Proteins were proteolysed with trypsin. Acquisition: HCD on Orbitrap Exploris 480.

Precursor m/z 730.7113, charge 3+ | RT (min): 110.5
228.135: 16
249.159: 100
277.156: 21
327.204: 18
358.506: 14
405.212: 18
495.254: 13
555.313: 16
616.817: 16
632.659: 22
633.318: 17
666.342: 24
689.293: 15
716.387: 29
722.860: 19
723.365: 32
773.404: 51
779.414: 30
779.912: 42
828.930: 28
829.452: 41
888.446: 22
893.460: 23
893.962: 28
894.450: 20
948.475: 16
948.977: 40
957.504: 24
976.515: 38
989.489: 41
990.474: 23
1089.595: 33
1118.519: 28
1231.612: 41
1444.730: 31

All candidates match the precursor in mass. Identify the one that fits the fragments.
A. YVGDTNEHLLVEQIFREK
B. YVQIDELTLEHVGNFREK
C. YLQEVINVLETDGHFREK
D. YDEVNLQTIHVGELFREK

The answer is C.

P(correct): 99%
Peak labels: y5+ at 716.387, y6+ +G at 773.404, y7+ +D at 888.446, y8+ +T at 989.489, y9+ +E at 1118.519, y10+ +L at 1231.612, y12+ +NV at 1444.730, y12++ at 722.860, y13++ +I at 779.414, y14++ +V at 828.930, y15++ +E at 893.460, y16++ +Q at 957.504, b2+ +YL at 277.156, b3+ +Q at 405.212, b5+ +EV at 633.318, y16-H2O++ at 948.475, b16-H2O++ at 948.977, a2+ at 249.159, int IN at 228.135, int VIN at 327.204, y12++ M+1 at 723.365, y13++ M+1 at 779.912, y15++ M+1 at 893.962